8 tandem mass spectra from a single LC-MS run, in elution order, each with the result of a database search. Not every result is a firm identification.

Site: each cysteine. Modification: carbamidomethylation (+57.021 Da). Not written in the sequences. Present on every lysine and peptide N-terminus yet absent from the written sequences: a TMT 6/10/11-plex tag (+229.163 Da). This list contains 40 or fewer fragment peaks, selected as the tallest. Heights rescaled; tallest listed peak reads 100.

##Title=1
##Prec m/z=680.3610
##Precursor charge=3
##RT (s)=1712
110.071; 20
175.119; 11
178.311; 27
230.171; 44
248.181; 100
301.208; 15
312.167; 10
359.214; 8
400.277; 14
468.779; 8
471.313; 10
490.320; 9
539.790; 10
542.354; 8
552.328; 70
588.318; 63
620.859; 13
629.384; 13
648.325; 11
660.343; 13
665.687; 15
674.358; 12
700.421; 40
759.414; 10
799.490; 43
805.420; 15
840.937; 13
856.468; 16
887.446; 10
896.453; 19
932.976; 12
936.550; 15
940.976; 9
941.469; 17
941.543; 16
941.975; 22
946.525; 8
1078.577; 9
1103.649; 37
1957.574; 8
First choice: no reliable match

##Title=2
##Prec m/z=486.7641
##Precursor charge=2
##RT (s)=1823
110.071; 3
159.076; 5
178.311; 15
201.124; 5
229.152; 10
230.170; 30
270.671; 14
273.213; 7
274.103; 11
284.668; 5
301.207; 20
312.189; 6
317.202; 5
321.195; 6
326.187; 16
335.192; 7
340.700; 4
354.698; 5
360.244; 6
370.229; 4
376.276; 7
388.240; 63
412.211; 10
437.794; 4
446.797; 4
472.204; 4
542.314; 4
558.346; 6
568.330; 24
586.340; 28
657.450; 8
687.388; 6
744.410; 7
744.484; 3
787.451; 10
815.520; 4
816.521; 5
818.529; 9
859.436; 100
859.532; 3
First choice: unidentified

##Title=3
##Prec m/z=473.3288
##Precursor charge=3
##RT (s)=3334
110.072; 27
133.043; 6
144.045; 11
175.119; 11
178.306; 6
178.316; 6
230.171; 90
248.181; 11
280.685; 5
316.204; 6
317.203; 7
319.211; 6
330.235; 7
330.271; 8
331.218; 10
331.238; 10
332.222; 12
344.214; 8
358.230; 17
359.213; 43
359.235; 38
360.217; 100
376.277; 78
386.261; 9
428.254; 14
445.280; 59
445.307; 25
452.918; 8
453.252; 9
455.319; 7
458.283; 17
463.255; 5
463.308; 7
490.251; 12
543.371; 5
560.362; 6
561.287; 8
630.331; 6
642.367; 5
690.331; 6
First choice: no confident match

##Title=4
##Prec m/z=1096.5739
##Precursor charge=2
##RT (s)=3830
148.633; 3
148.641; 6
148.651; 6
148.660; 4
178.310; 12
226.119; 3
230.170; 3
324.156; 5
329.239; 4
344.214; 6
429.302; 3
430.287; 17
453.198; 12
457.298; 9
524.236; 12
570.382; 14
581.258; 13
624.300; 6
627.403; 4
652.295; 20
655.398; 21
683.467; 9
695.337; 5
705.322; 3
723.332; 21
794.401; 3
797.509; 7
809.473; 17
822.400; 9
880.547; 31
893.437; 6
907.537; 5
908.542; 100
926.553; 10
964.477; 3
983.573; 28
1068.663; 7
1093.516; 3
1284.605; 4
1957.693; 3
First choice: no peptide assigned

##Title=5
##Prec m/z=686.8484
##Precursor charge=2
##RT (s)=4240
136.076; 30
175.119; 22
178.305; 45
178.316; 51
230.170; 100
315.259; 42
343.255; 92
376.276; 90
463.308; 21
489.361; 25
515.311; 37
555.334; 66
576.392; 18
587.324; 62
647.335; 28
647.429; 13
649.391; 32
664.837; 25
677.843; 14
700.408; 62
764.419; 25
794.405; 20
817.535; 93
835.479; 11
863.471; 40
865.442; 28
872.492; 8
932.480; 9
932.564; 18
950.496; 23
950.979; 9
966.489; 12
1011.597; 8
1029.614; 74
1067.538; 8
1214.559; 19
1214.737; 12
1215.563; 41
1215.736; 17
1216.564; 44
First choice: GSSWFATTMR
Certainty: 0.90
Could also be: none in contention
Monoisotopic mass: 1371.6808 Da | Backbone bonds with an ion: 6 of 9 | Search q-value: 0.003
Assigned peaks:
tag ion 230.170
b4 647.335
b6 865.442
y1 175.119
b5 794.405
prec-H2O^2 677.843
b7 966.489
b8 1067.538

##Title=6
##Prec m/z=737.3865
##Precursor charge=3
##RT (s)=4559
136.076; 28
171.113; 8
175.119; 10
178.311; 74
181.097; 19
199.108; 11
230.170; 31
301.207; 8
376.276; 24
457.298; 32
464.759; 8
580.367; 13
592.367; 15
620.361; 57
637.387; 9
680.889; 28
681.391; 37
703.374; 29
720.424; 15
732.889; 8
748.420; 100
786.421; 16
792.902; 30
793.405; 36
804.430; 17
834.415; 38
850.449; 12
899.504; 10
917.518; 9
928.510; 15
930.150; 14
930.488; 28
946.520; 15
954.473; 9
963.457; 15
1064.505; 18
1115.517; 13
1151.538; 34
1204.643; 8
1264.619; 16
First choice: unknown

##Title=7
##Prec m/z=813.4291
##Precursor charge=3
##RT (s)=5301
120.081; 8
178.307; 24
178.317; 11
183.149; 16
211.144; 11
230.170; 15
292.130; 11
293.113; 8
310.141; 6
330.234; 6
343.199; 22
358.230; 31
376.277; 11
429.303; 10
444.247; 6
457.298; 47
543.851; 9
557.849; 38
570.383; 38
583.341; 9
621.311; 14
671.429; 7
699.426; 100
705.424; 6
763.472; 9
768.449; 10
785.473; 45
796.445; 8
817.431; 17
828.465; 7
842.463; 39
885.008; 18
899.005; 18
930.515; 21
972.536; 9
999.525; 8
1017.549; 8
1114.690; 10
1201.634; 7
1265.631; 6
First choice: no peptide assigned

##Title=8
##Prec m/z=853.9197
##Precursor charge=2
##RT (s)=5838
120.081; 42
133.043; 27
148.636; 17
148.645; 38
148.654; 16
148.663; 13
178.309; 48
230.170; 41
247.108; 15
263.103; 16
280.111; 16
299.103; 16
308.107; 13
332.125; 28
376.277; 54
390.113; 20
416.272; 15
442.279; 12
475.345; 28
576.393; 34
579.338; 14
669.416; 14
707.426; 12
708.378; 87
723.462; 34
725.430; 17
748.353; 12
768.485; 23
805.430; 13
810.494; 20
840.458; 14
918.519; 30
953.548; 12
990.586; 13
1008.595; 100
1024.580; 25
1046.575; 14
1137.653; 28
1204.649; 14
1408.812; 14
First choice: no reliable match

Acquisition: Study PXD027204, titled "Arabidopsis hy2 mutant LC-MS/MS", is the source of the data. The origin of the sample is Arabidopsis thaliana. Proteins were subjected to digestion with trypsin. Measured on Orbitrap Fusion Lumos (HCD).